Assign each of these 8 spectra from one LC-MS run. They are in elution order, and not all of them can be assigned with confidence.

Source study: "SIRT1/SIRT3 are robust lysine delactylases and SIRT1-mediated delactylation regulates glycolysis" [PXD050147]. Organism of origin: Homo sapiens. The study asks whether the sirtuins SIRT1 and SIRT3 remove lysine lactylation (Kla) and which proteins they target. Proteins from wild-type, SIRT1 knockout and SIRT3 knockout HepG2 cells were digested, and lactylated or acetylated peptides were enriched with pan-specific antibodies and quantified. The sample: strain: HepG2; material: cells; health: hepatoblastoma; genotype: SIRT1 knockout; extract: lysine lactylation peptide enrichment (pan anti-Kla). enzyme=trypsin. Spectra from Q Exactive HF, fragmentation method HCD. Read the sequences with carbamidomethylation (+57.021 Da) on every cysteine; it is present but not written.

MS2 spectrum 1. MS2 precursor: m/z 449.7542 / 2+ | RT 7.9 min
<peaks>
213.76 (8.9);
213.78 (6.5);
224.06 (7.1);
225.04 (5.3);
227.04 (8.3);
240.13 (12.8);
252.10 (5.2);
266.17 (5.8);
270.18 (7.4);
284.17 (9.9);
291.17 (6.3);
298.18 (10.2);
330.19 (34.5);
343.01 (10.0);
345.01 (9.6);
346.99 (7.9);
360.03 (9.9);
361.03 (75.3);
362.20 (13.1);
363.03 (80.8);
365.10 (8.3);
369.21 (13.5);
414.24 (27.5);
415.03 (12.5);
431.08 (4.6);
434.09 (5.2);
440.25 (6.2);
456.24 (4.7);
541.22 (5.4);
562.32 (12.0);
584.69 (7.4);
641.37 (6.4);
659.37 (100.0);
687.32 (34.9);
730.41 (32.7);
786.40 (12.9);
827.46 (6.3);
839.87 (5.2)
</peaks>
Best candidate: APAPK[Lactyl]ASGK
Confidence: 75%
Fragment annotation:
<peaks>
213.76 (8.9) "n/a";
213.78 (6.5) "n/a";
224.06 (7.1) "n/a";
225.04 (5.3) "n/a";
227.04 (8.3) "n/a";
240.13 (12.8) "b3";
252.10 (5.2) "n/a";
266.17 (5.8) "n/a";
270.18 (7.4) "n/a";
284.17 (9.9) "n/a";
291.17 (6.3) "y3";
298.18 (10.2) "n/a";
330.19 (34.5) "y6++";
343.01 (10.0) "n/a";
345.01 (9.6) "n/a";
346.99 (7.9) "n/a";
360.03 (9.9) "n/a";
361.03 (75.3) "n/a";
362.20 (13.1) "y4";
363.03 (80.8) "n/a";
365.10 (8.3) "n/a";
369.21 (13.5) "internal-APK[Lactyl]";
414.24 (27.5) "y8++";
415.03 (12.5) "n/a";
431.08 (4.6) "n/a";
434.09 (5.2) "n/a";
440.25 (6.2) "internal-APK[Lactyl]A";
456.24 (4.7) "internal-PK[Lactyl]AS";
541.22 (5.4) "n/a";
562.32 (12.0) "y5";
584.69 (7.4) "n/a";
641.37 (6.4) "n/a";
659.37 (100.0) "y6";
687.32 (34.9) "n/a";
730.41 (32.7) "y7";
786.40 (12.9) "n/a";
827.46 (6.3) "y8";
839.87 (5.2) "n/a"
</peaks>

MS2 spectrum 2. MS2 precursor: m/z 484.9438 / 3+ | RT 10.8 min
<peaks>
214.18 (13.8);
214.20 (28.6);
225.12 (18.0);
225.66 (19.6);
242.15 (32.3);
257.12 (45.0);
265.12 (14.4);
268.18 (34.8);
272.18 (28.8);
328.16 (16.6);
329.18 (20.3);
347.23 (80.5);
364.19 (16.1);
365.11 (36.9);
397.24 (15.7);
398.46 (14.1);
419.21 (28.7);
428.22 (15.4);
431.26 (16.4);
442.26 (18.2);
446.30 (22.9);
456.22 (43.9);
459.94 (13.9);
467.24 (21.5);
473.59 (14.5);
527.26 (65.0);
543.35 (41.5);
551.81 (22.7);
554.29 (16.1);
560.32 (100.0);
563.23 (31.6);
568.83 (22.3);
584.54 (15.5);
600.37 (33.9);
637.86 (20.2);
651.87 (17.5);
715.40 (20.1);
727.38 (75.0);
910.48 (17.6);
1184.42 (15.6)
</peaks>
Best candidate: KRPLENDGPVK[Lactyl]K
Confidence: 35%
Fragment annotation:
<peaks>
214.18 (13.8) "n/a";
214.20 (28.6) "n/a";
225.12 (18.0) "n/a";
225.66 (19.6) "n/a";
242.15 (32.3) "n/a";
257.12 (45.0) "n/a";
265.12 (14.4) "n/a";
268.18 (34.8) "b2-NH3";
272.18 (28.8) "y4++";
328.16 (16.6) "n/a";
329.18 (20.3) "n/a";
347.23 (80.5) "y2";
364.19 (16.1) "n/a";
365.11 (36.9) "n/a";
397.24 (15.7) "n/a";
398.46 (14.1) "n/a";
419.21 (28.7) "n/a";
428.22 (15.4) "n/a";
431.26 (16.4) "n/a";
442.26 (18.2) "n/a";
446.30 (22.9) "y3";
456.22 (43.9) "n/a";
459.94 (13.9) "n/a";
467.24 (21.5) "n/a";
473.59 (14.5) "n/a";
527.26 (65.0) "n/a";
543.35 (41.5) "y4";
551.81 (22.7) "n/a";
554.29 (16.1) "n/a";
560.32 (100.0) "n/a";
563.23 (31.6) "n/a";
568.83 (22.3) "n/a";
584.54 (15.5) "n/a";
600.37 (33.9) "y5";
637.86 (20.2) "n/a";
651.87 (17.5) "n/a";
715.40 (20.1) "y6";
727.38 (75.0) "n/a";
910.48 (17.6) "b8";
1184.42 (15.6) "n/a"
</peaks>

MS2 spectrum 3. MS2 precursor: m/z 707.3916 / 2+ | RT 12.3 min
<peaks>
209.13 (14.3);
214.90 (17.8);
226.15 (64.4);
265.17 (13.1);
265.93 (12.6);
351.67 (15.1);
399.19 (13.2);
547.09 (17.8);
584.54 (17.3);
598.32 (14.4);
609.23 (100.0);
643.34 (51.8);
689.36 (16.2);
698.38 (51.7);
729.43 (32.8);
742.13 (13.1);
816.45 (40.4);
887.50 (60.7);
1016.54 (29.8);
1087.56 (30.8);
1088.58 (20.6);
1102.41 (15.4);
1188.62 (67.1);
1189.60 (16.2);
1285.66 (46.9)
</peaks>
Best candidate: KPTAEASPVK[Lactyl]ASR
Confidence: 80%
Fragment annotation:
<peaks>
209.13 (14.3) "b2-NH3";
214.90 (17.8) "n/a";
226.15 (64.4) "b2";
265.17 (13.1) "n/a";
265.93 (12.6) "n/a";
351.67 (15.1) "n/a";
399.19 (13.2) "internal-PTAE";
547.09 (17.8) "n/a";
584.54 (17.3) "n/a";
598.32 (14.4) "b6";
609.23 (100.0) "n/a";
643.34 (51.8) "y12++";
689.36 (16.2) "n/a";
698.38 (51.7) "precursor-H2O++";
729.43 (32.8) "y6";
742.13 (13.1) "n/a";
816.45 (40.4) "y7";
887.50 (60.7) "y8";
1016.54 (29.8) "y9";
1087.56 (30.8) "y10";
1088.58 (20.6) "n/a";
1102.41 (15.4) "n/a";
1188.62 (67.1) "y11";
1189.60 (16.2) "n/a";
1285.66 (46.9) "y12"
</peaks>

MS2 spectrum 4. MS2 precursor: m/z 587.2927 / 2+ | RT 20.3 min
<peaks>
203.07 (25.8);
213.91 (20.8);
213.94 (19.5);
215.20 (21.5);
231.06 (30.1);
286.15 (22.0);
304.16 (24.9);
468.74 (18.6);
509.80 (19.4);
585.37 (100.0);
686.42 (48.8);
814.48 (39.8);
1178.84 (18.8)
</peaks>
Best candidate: DDEGATPIK[Lactyl]R
Confidence: 40%
Fragment annotation:
<peaks>
203.07 (25.8) "a2";
213.91 (20.8) "n/a";
213.94 (19.5) "n/a";
215.20 (21.5) "n/a";
231.06 (30.1) "b2";
286.15 (22.0) "n/a";
304.16 (24.9) "n/a";
468.74 (18.6) "n/a";
509.80 (19.4) "n/a";
585.37 (100.0) "y4";
686.42 (48.8) "y5";
814.48 (39.8) "y7";
1178.84 (18.8) "n/a"
</peaks>

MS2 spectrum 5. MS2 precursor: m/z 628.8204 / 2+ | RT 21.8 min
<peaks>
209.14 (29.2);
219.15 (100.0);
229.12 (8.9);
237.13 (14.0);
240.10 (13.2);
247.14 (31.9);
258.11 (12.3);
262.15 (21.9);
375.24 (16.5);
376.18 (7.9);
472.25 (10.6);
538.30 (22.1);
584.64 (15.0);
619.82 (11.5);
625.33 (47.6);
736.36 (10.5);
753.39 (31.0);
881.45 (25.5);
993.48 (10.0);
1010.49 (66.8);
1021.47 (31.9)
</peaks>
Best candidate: FVEQQSYK[Lactyl]R
Confidence: 90%
Mods: lactylation on K8
Theoretical neutral mass: 1255.6197 Da
Intensity explained: 77%
Residues the ladder does not order: F1-V2, K8-R9
Fragment annotation:
<peaks>
209.14 (29.2) "n/a";
219.15 (100.0) "a2";
229.12 (8.9) "internal-VE";
237.13 (14.0) "n/a";
240.10 (13.2) "internal-EQ-H2O";
247.14 (31.9) "b2";
258.11 (12.3) "internal-EQ";
262.15 (21.9) "n/a";
375.24 (16.5) "y2";
376.18 (7.9) "b3";
472.25 (10.6) "n/a";
538.30 (22.1) "y3";
584.64 (15.0) "n/a";
619.82 (11.5) "precursor-H2O++";
625.33 (47.6) "y4";
736.36 (10.5) "y5-NH3";
753.39 (31.0) "y5";
881.45 (25.5) "y6";
993.48 (10.0) "y7-NH3";
1010.49 (66.8) "y7";
1021.47 (31.9) "n/a"
</peaks>

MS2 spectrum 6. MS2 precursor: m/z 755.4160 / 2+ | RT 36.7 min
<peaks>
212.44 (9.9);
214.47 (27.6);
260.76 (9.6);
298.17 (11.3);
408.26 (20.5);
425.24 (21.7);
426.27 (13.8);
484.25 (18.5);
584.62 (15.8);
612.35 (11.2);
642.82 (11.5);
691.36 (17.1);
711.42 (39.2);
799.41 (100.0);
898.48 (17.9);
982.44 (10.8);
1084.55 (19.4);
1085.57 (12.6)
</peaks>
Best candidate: KPK[Lactyl]WVPPAASGGSR
Confidence: 30%
Alternatives: K[Lactyl]PKWVPPAASGGSR, probability 5%
Fragment annotation (top candidate):
<peaks>
212.44 (9.9) "n/a";
214.47 (27.6) "n/a";
260.76 (9.6) "n/a";
298.17 (11.3) "internal-PK[Lactyl]";
408.26 (20.5) "b3-H2O";
425.24 (21.7) "n/a";
426.27 (13.8) "b3";
484.25 (18.5) "internal-PK[Lactyl]W";
584.62 (15.8) "n/a";
612.35 (11.2) "b4";
642.82 (11.5) "n/a";
691.36 (17.1) "y13++";
711.42 (39.2) "b5";
799.41 (100.0) "y9";
898.48 (17.9) "y10";
982.44 (10.8) "n/a";
1084.55 (19.4) "y11";
1085.57 (12.6) "n/a"
</peaks>

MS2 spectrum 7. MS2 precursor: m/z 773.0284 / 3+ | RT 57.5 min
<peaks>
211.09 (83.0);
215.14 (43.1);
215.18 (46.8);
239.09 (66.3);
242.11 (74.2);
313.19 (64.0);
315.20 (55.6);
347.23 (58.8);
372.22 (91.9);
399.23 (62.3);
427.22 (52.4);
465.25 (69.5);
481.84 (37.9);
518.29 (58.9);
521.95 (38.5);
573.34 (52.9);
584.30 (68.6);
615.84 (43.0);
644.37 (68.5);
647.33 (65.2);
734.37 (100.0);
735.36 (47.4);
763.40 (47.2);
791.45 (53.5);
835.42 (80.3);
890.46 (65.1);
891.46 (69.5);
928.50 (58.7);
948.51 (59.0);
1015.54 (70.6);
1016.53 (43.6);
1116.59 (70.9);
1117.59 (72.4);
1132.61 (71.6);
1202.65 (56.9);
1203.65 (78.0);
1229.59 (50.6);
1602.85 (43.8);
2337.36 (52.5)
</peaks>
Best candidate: AIEDEGGNPDEIEITSEGNK[Lactyl]K
Confidence: 30%
Alternatives: AIEDEGGNPDEIEITSEGNKK[Lactyl], probability 10%
Fragment annotation (top candidate):
<peaks>
211.09 (83.0) "n/a";
215.14 (43.1) "n/a";
215.18 (46.8) "n/a";
239.09 (66.3) "n/a";
242.11 (74.2) "n/a";
313.19 (64.0) "n/a";
315.20 (55.6) "n/a";
347.23 (58.8) "y2";
372.22 (91.9) "n/a";
399.23 (62.3) "n/a";
427.22 (52.4) "n/a";
465.25 (69.5) "n/a";
481.84 (37.9) "n/a";
518.29 (58.9) "y4";
521.95 (38.5) "n/a";
573.34 (52.9) "n/a";
584.30 (68.6) "n/a";
615.84 (43.0) "n/a";
644.37 (68.5) "n/a";
647.33 (65.2) "y5";
734.37 (100.0) "y6";
735.36 (47.4) "n/a";
763.40 (47.2) "n/a";
791.45 (53.5) "n/a";
835.42 (80.3) "y7";
890.46 (65.1) "n/a";
891.46 (69.5) "n/a";
928.50 (58.7) "n/a";
948.51 (59.0) "y8";
1015.54 (70.6) "n/a";
1016.53 (43.6) "n/a";
1116.59 (70.9) "n/a";
1117.59 (72.4) "n/a";
1132.61 (71.6) "n/a";
1202.65 (56.9) "n/a";
1203.65 (78.0) "n/a";
1229.59 (50.6) "n/a";
1602.85 (43.8) "n/a";
2337.36 (52.5) "n/a"
</peaks>

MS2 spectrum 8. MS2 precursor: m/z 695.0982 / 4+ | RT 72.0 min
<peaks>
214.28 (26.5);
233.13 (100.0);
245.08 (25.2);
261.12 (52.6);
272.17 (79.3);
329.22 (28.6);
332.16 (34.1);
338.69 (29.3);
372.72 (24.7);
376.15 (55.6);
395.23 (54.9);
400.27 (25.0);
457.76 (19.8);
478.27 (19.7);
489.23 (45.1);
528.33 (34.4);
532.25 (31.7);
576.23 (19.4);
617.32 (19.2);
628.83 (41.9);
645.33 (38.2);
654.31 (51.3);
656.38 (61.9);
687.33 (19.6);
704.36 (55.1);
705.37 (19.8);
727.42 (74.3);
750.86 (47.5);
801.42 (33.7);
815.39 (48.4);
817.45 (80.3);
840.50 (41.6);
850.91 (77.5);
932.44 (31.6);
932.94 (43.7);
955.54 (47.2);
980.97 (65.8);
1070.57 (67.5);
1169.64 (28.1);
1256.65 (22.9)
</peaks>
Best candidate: KK[Lactyl]PDYLPYAEDESVDDLAQQKPR
Confidence: 55%
Alternatives: K[Lactyl]KPDYLPYAEDESVDDLAQQKPR, probability 20%
Fragment annotation (top candidate):
<peaks>
214.28 (26.5) "n/a";
233.13 (100.0) "internal-PY-CO";
245.08 (25.2) "internal-ED";
261.12 (52.6) "internal-PY";
272.17 (79.3) "y2";
329.22 (28.6) "b2";
332.16 (34.1) "internal-PYA";
338.69 (29.3) "n/a";
372.72 (24.7) "n/a";
376.15 (55.6) "internal-PDY";
395.23 (54.9) "n/a";
400.27 (25.0) "y3";
457.76 (19.8) "b7++";
478.27 (19.7) "y8++";
489.23 (45.1) "internal-PDYL";
528.33 (34.4) "y4";
532.25 (31.7) "n/a";
576.23 (19.4) "internal-PYAED";
617.32 (19.2) "n/a";
628.83 (41.9) "y11++";
645.33 (38.2) "n/a";
654.31 (51.3) "y17+++";
656.38 (61.9) "y5";
687.33 (19.6) "b5-NH3";
704.36 (55.1) "b5";
705.37 (19.8) "n/a";
727.42 (74.3) "y6";
750.86 (47.5) "y13++";
801.42 (33.7) "n/a";
815.39 (48.4) "y14++";
817.45 (80.3) "b6";
840.50 (41.6) "y7";
850.91 (77.5) "y15++";
932.44 (31.6) "y16++";
932.94 (43.7) "y16++ isotope";
955.54 (47.2) "y8";
980.97 (65.8) "y17++";
1070.57 (67.5) "y9";
1169.64 (28.1) "y10";
1256.65 (22.9) "y11"
</peaks>